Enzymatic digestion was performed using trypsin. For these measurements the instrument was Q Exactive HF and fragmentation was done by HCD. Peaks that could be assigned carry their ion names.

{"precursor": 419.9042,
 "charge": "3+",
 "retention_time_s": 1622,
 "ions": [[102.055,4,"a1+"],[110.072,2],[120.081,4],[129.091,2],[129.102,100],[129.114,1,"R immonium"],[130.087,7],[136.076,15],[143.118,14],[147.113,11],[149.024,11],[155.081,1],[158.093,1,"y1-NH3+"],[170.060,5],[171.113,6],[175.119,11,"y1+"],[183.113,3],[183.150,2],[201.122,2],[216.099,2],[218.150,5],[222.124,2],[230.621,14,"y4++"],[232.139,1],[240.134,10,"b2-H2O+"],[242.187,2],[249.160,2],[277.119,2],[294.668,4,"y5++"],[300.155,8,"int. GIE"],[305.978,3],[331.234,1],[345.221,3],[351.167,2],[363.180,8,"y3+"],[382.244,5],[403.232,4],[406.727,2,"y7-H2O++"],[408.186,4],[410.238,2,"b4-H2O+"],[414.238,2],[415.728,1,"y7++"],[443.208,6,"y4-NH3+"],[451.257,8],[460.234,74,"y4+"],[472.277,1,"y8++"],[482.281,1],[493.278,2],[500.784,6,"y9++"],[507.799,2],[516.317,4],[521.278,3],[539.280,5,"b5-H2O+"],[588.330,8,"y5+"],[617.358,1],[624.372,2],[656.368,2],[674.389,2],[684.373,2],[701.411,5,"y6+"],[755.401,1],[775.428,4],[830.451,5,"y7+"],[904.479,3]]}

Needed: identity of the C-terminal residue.
Arginine, symbol R.

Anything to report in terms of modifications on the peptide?
None to report.

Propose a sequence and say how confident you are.
EKGIEIKPGMR (prob. 99%)

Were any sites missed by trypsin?
1 found, after K2.

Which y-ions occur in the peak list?
y1, y3, y4, y5, y6, y7, y8 and y9.

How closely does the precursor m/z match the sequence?
Theoretical m/z 419.9043; mass error -0.3 ppm.

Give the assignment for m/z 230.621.
m/z 230.621 is labelled y4++, which refers to the last 4 residues (PGMR), charge 2+.